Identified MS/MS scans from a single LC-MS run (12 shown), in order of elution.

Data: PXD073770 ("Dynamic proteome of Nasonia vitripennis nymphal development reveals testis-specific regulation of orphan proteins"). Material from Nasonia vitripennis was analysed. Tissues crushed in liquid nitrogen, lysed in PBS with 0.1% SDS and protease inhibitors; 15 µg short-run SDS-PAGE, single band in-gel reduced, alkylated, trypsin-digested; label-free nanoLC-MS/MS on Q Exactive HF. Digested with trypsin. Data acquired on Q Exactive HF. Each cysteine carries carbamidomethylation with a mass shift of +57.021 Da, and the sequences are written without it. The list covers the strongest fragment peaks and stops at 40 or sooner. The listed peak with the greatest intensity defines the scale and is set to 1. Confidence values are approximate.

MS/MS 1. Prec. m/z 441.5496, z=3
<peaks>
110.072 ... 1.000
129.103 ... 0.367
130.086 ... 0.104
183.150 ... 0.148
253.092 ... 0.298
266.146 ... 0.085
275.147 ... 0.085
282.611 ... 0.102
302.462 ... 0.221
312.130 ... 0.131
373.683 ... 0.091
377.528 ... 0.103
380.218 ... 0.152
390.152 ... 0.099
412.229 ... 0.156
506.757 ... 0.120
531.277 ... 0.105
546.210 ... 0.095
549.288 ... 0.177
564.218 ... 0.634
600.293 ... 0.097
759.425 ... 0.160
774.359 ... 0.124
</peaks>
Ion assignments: 412.229 (y4) | 549.288 (y5 +H) | 275.147 (y5 2+) | 759.425 (y7 +PI) | 380.218 (y7 2+) | 312.130 (b3 +SSH) | 564.218 (b5 +HD) | 282.611 (b5 2+) | 774.359 (b7 +PI) | 129.103 (y1-H2O) | 130.086 (y1-NH3) | 546.210 (b5-H2O) | 253.092 (internal-HD) | 390.152 (internal-HHD) | 110.072 (Imm-H)
Top candidate: SSHHDPIHAGHK
Confidence: 90%
Alternative assignments: -
Mods: none; Molecular formula: C56H83N21O17; Bonds covered: 4 of 11

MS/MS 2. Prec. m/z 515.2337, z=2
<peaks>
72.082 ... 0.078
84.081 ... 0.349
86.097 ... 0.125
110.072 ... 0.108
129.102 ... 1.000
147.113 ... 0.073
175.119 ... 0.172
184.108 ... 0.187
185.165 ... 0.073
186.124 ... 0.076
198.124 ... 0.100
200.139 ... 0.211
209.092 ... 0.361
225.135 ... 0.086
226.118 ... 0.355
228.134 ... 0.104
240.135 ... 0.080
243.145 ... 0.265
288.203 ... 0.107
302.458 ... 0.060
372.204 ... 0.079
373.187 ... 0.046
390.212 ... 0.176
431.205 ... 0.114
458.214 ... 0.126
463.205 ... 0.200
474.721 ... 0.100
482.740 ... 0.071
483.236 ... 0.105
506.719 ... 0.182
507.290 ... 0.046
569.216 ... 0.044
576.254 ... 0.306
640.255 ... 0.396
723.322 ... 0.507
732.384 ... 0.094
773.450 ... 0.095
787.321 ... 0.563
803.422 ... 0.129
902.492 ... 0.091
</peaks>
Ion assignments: 175.119 (y1 +R) | 569.216 (y4 +M(ox)CS) | 640.255 (y5 +A) | 787.321 (y6 +F) | 458.214 (y7 2+ +K) | 243.145 (b2 +NK) | 390.212 (b3 +F) | 576.254 (y5-CH4SO) | 723.322 (y6-CH4SO) | 225.135 (b2-H2O) | 226.118 (b2-NH3) | 372.204 (b3-H2O) | 373.187 (b3-NH3) | 483.236 (precursor-CH4SO 2+) | 506.719 (precursor-NH3 2+) | 84.081 (Imm-K-NH3)
Top candidate: NKFAM(ox)CSR
Confidence: 99%
Alternative assignments: -
Mods: oxidation on M5; Molecular formula: C41H68N14O13S2; Bonds covered: 5 of 7

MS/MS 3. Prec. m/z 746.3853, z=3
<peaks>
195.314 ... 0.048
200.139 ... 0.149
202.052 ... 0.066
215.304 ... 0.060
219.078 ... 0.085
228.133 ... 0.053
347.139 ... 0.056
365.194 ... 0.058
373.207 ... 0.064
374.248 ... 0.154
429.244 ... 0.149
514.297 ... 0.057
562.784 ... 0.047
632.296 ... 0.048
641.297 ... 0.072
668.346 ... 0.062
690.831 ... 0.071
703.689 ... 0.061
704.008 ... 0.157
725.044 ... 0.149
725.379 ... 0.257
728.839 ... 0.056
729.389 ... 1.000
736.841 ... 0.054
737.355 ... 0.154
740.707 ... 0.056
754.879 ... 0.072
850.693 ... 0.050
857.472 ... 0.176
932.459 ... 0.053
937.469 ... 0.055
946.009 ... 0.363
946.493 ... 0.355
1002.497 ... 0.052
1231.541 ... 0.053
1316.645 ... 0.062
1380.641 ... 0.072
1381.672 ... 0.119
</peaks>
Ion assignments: 374.248 (y3 +ARK) | 729.389 (y6 +PEE) | 365.194 (y6 2+) | 857.472 (y7 +K) | 429.244 (y7 2+) | 514.297 (y9 2+ +AV) | 946.009 (y17 2+) | 219.078 (b2 +AM(ox)) | 347.139 (b3 +Q) | 937.469 (b8) | 641.297 (b12 2+) | 1380.641 (b13 +V) | 690.831 (b13 2+) | 754.879 (b14 2+ +K) | 932.459 (b17 2+ +PEE) | 632.296 (b12-H2O 2+) | 725.044 (precursor-CH4SO 3+) | 740.707 (precursor-NH3 3+) | 725.379 (precursor-CH4SO 3+ isotope)
Top candidate: AM(ox)QPIHKDASDAVKPEEARK
Confidence: 90%
Alternative assignments: -
Mods: oxidation on M2; Molecular formula: C94H157N29O32S; Bonds covered: 8 of 19

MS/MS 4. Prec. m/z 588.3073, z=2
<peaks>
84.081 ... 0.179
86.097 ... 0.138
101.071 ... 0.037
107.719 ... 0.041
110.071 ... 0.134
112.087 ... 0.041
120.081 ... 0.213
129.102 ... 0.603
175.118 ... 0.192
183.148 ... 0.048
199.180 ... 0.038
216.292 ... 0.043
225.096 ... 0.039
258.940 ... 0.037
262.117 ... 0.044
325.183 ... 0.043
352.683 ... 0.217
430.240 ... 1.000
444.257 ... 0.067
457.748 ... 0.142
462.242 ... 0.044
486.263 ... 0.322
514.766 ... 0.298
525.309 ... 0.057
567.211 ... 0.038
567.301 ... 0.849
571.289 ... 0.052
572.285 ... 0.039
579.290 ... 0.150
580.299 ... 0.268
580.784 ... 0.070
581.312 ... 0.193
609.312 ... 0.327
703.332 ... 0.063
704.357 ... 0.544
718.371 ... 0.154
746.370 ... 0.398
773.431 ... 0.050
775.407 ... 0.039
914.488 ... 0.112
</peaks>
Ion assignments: 175.118 (y1 +R) | 430.240 (y4 +PTG) | 567.301 (y5 +H) | 704.357 (y6 +H) | 352.683 (y6 2+) | 914.488 (y8 +PI) | 457.748 (y8 2+) | 486.263 (y9 2+ +G) | 514.766 (y10 2+ +G) | 262.117 (b3 +FGG) | 609.312 (b6 +PIH) | 746.370 (b7 +H) | 718.371 (a7) | 86.097 (Imm-L/I) | 110.071 (Imm-H) | 112.087 (Imm-R-NH3) | 120.081 (Imm-F)
Top candidate: FGGPIHHPTGR
Confidence: 99%
Alternative assignments: -
Mods: none; Molecular formula: C53H78N18O13; Bonds covered: 7 of 10

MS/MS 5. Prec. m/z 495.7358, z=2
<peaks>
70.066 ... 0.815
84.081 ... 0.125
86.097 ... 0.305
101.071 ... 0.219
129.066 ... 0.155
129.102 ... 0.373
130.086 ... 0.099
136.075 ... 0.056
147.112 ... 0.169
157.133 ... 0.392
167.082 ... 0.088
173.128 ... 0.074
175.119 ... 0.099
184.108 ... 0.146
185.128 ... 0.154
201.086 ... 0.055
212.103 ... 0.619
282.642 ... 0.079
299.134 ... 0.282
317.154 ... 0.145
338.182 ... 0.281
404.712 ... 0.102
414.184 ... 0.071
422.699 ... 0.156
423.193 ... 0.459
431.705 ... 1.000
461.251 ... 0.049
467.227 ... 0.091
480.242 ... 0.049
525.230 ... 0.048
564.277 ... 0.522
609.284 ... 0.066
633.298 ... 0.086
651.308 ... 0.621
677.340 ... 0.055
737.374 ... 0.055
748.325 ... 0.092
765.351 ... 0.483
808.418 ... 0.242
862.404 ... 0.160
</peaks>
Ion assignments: 175.119 (y1 +R) | 338.182 (y2 +Y) | 467.227 (y3 +E) | 564.277 (y4 +P) | 282.642 (y4 2+) | 651.308 (y5 +S) | 765.351 (y6 +N) | 862.404 (y7 +P) | 431.705 (y7 2+) | 129.066 (b2 +GA) | 633.298 (y5-H2O) | 317.154 (y5-H2O 2+) | 748.325 (y6-NH3) | 422.699 (y7-H2O 2+) | 423.193 (y7-NH3 2+) | 101.071 (a2) | 184.108 (internal-PN-CO) | 212.103 (internal-PN) | 299.134 (internal-PNS) | 525.230 (internal-PNSPE) | 70.066 (Imm-P) | 136.075 (Imm-Y)
Top candidate: GAPNSPEYR
Confidence: 99%
Alternative assignments: -
Mods: none; Molecular formula: C42H63N13O15; Bonds covered: 7 of 8

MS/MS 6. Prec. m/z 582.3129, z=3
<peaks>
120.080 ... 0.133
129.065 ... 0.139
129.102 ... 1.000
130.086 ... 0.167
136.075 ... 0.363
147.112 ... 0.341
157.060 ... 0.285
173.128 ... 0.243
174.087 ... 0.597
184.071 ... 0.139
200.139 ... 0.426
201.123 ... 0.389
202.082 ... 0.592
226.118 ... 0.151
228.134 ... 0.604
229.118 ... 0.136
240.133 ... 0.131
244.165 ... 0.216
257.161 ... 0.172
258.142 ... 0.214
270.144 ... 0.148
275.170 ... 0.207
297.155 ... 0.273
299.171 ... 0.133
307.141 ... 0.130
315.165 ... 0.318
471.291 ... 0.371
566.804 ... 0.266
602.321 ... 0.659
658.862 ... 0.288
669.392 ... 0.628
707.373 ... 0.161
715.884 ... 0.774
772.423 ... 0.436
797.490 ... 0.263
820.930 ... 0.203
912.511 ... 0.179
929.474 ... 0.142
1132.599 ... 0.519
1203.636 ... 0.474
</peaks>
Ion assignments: 147.112 (y1 +K) | 275.170 (y2 +Q) | 471.291 (y4 +PV) | 669.392 (y6 +PT) | 797.490 (y7 +K) | 912.511 (y8 +D) | 1132.599 (y10 +GY) | 566.804 (y10 2+) | 1203.636 (y11 +A) | 602.321 (y11 2+) | 658.862 (y12 2+ +L) | 715.884 (y13 2+ +N) | 772.423 (y14 2+ +I) | 202.082 (b2 +NS) | 315.165 (b3 +I) | 129.102 (y1-H2O) | 130.086 (y1-NH3) | 257.161 (y2-H2O) | 258.142 (y2-NH3) | 707.373 (y13-NH3 2+) | 184.071 (b2-H2O) | 297.155 (b3-H2O) | 174.087 (a2) | 129.065 (internal-AG) | 173.128 (internal-SI-CO) | 200.139 (internal-IN-CO) | 201.123 (internal-SI) | 228.134 (internal-IN) | 299.171 (internal-NLA) | 136.075 (Imm-Y)
Top candidate: NSINLAGYDKPTPVQK
Confidence: 99%
Alternative assignments: -
Mods: none; Molecular formula: C77H125N21O25; Bonds covered: 11 of 15

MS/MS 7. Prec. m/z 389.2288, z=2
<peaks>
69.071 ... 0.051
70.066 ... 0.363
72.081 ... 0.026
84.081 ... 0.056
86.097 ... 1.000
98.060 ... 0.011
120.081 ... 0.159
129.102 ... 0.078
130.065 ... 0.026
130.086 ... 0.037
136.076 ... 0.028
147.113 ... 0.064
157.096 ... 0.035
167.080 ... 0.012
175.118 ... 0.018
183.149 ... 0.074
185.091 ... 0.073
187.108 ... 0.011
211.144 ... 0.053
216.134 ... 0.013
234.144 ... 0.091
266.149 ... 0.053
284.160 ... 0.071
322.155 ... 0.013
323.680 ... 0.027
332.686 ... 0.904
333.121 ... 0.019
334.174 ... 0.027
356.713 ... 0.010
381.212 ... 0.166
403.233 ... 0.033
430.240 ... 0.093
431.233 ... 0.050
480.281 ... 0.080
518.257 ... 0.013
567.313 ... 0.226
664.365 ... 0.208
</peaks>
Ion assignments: 147.113 (y1 +K) | 234.144 (y2 +S) | 381.212 (y3 +F) | 480.281 (y4 +V) | 567.313 (y5 +S) | 284.160 (y5 2+) | 664.365 (y6 +P) | 332.686 (y6 2+) | 211.144 (b2 +IP) | 129.102 (y1-H2O) | 130.086 (y1-NH3) | 216.134 (y2-H2O) | 323.680 (y6-H2O 2+) | 183.149 (a2) | 157.096 (internal-PS-CO) | 167.080 (internal-PS-H2O) | 185.091 (internal-PS) | 187.108 (internal-SV) | 334.174 (internal-SVF) | 518.257 (internal-PSVFS) | 70.066 (Imm-P) | 72.081 (Imm-V) | 84.081 (Imm-K-NH3) | 86.097 (Imm-L/I) | 120.081 (Imm-F)
Top candidate: IPSVFSK
Confidence: 99%
Alternative assignments: -
Mods: none; Molecular formula: C37H60N8O10; Bonds covered: 6 of 6

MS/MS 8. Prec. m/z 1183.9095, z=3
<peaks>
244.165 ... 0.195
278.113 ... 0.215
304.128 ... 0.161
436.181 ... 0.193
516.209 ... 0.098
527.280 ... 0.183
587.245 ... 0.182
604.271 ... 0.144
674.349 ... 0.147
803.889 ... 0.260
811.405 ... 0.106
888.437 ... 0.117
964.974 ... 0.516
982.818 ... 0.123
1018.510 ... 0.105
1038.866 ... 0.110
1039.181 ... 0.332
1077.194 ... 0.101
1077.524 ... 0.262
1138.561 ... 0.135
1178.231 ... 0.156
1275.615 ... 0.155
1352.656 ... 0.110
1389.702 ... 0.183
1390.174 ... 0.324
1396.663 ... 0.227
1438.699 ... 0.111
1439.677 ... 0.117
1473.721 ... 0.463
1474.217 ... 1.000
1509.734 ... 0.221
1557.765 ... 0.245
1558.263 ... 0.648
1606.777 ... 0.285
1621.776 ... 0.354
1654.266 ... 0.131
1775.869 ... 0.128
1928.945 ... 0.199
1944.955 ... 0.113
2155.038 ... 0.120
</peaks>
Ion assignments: 244.165 (y2 +PK) | 527.280 (y5 +GPE) | 674.349 (y6 +F) | 811.405 (y7 +H) | 1138.561 (y10 +QQA) | 1275.615 (y11 +H) | 1438.699 (y12 +Y) | 1509.734 (y13 +A) | 1606.777 (y14 +P) | 803.889 (y14 2+) | 1928.945 (y18) | 964.974 (y18 2+) | 1077.524 (y20 2+ +PQ) | 1473.721 (y27 2+) | 1557.765 (y29 2+ +PA) | 436.181 (b4) | 604.271 (b6 +PA) | 1396.663 (b13) | 1621.776 (b15 +PQ) | 888.437 (b17 2+ +PG) | 304.128 (b3-H2O) | 516.209 (b5-NH3) | 587.245 (b6-NH3) | 1178.231 (precursor-NH3 3+) | 278.113 (internal-YN) | 1474.217 (y27 2+ isotope) | 1558.263 (y29 2+ isotope)
Top candidate: ASYNPAPAPVHYQPQPGPAPAYHQQAHFGPEPK
Confidence: 90%
Alternative assignments: -
Mods: none; Molecular formula: C164H229N45O45; Bonds covered: 14 of 32

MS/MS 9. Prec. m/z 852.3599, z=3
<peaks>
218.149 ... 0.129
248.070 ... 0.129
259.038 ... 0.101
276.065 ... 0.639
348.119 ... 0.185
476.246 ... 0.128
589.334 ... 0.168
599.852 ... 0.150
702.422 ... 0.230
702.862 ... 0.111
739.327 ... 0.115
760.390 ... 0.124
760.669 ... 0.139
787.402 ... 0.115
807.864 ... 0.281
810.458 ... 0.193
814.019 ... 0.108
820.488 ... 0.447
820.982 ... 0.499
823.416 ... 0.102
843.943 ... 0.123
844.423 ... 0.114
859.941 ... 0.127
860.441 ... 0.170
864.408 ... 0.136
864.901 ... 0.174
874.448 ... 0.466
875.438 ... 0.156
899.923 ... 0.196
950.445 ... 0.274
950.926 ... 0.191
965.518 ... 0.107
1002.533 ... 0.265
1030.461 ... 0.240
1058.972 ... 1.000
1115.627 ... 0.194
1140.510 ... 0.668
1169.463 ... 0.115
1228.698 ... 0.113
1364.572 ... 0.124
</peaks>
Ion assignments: 218.149 (y2 +AK) | 760.390 (y6) | 1364.572 (y11) | 739.327 (y12 2+ +L) | 807.864 (y13 2+ +H) | 864.408 (y14 2+ +L) | 899.923 (y15 2+ +A) | 950.445 (y16 2+ +T) | 1030.461 (y17 2+ +C) | 1058.972 (y18 2+ +G) | 1140.510 (y19 2+ +Y) | 760.669 (y19 3+) | 814.019 (y20 3+ +C) | 276.065 (b2 +DC) | 1169.463 (b19 2+) | 248.070 (a2)
Top candidate: DCYGCTALHLACEEDRQEEAK
Confidence: 99%
Alternative assignments: -
Mods: only the fixed ones; Molecular formula: C102H159N31O40S3; Bonds covered: 12 of 20

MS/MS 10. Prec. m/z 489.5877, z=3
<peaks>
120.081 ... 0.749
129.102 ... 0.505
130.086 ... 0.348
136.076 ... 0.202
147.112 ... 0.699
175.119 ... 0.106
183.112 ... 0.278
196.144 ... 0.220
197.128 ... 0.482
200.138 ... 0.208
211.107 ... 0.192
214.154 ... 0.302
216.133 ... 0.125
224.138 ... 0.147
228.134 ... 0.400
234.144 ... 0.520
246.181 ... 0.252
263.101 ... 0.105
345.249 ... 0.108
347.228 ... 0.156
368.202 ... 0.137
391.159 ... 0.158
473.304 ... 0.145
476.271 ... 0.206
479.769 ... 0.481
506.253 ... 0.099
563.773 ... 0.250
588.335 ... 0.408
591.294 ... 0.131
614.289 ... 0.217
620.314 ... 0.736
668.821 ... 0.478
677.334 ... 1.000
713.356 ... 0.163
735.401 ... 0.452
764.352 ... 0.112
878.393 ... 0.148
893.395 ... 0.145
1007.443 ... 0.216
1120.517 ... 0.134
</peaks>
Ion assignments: 147.112 (y1 +K) | 234.144 (y2 +S) | 347.228 (y3 +L) | 476.271 (y4 +E) | 591.294 (y5 +D) | 506.253 (y8 2+ +RYT) | 563.773 (y9 2+ +D) | 620.314 (y10 2+ +L) | 677.334 (y11 2+ +N) | 228.134 (b2 +LN) | 1120.517 (b9) | 129.102 (y1-H2O) | 130.086 (y1-NH3) | 216.133 (y2-H2O) | 668.821 (y11-NH3 2+) | 211.107 (b2-NH3) | 200.138 (a2) | 136.076 (Imm-Y)
Top candidate: LNLDRYTDELSK
Confidence: 99%
Alternative assignments: -
Mods: none; Molecular formula: C63H103N17O23; Bonds covered: 9 of 11

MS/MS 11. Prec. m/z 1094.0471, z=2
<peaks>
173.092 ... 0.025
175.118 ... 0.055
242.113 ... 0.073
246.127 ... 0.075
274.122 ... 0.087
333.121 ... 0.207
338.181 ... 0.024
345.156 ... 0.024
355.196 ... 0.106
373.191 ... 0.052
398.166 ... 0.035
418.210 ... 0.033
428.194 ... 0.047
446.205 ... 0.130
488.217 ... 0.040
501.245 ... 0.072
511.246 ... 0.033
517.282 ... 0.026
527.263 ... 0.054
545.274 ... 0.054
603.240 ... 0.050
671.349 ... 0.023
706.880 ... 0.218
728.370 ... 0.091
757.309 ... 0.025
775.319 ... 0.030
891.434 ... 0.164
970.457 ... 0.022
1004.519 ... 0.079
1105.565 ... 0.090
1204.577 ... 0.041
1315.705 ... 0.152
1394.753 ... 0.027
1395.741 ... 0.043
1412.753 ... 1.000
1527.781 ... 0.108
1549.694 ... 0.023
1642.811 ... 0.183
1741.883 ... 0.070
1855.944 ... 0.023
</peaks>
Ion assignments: 175.118 (y1 +R) | 338.181 (y2 +Y) | 501.245 (y3 +Y) | 671.349 (y5 +GI) | 728.370 (y6 +G) | 891.434 (y7 +Y) | 1004.519 (y8 +I) | 1105.565 (y9 +T) | 1315.705 (y11 +PL) | 1412.753 (y12 +P) | 706.880 (y12 2+) | 1527.781 (y13 +D) | 1642.811 (y14 +D) | 1741.883 (y15 +V) | 173.092 (b2 +TA) | 333.121 (b3 +C) | 446.205 (b4 +L) | 545.274 (b5 +V) | 1394.753 (y12-H2O) | 428.194 (b4-H2O) | 527.263 (b5-H2O) | 418.210 (a4) | 517.282 (a5) | 246.127 (internal-CL-CO) | 274.122 (internal-CL) | 345.156 (internal-ACL) | 373.191 (internal-CLV) | 488.217 (internal-CLVD)
Top candidate: TACLVDDPPLTIYGGIYYR
Confidence: 99%
Alternative assignments: -
Mods: only the fixed ones; Molecular formula: C100H151N23O30S; Bonds covered: 15 of 18

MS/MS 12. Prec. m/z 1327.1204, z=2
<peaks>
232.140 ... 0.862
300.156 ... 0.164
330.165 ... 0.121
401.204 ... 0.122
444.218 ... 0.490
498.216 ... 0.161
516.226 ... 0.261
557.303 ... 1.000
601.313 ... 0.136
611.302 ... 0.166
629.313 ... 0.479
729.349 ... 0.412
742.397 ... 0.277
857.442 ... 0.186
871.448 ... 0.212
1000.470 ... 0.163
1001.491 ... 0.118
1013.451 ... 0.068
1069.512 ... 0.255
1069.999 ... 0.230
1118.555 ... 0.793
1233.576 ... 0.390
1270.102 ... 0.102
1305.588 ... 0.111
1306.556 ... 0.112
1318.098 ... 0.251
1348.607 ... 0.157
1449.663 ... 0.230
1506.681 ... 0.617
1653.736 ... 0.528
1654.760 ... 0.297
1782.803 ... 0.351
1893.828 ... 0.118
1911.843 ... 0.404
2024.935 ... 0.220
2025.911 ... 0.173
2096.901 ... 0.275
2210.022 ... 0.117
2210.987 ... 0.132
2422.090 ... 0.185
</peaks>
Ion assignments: 232.140 (y2 +GR) | 444.218 (y4 +PD) | 557.303 (y5 +L) | 729.349 (y7 +GD) | 857.442 (y8 +K) | 1118.555 (y11 +GGF) | 1233.576 (y12 +D) | 1348.607 (y13 +D) | 1449.663 (y14 +T) | 1506.681 (y15 +G) | 1653.736 (y16 +F) | 1782.803 (y17 +E) | 1911.843 (y18 +E) | 2024.935 (y19 +L) | 1069.512 (y20 2+ +L) | 300.156 (b3 +DAL) | 401.204 (b4 +T) | 516.226 (b5 +D) | 629.313 (b6 +L) | 742.397 (b7 +L) | 871.448 (b8 +E) | 1000.470 (b9 +E) | 2096.901 (b20) | 2210.022 (b21 +L) | 2422.090 (b23 +PD) | 1893.828 (y18-H2O) | 498.216 (b5-H2O) | 611.302 (b6-H2O) | 1318.098 (precursor-H2O 2+) | 330.165 (internal-LTD)
Top candidate: DALTDLLEEFGTDDGGFKGDLPDGR
Confidence: 99%
Alternative assignments: -
Mods: none; Molecular formula: C114H173N29O44; Bonds covered: 17 of 24